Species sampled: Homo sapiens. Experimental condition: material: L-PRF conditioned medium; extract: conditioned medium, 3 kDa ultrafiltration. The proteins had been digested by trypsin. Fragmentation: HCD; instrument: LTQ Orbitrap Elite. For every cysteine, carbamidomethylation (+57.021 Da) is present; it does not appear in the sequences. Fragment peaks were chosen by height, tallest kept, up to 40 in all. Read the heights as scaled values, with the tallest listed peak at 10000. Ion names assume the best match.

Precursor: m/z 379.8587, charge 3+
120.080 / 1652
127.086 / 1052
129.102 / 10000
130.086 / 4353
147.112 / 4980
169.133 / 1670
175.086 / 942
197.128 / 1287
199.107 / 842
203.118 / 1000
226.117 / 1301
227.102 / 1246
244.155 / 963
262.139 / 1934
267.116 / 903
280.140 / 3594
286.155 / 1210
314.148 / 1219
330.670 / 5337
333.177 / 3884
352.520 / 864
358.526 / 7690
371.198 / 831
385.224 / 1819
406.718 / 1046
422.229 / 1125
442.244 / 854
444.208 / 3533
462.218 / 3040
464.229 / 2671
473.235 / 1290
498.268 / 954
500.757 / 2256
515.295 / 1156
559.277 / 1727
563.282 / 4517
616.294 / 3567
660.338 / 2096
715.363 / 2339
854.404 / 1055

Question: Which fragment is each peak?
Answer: 147.112 y1, 262.139 y2, 333.177 y3, 462.218 y4, 559.277 y5, 280.140 y5²⁺, 616.294 y6, 715.363 y7, 422.229 y8²⁺, 129.102 y1-H2O, 130.086 y1-NH3, 444.208 y4-H2O, 515.295 b5-CH4SO, 267.116 a2, 358.526 precursor-CH4SO³⁺, 120.080 imm F

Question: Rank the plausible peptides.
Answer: M(+15.99)FKVGPEADK, confident, 99%

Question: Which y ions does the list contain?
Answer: y1, y2, y3, y4, y5, y6, y7 and y8.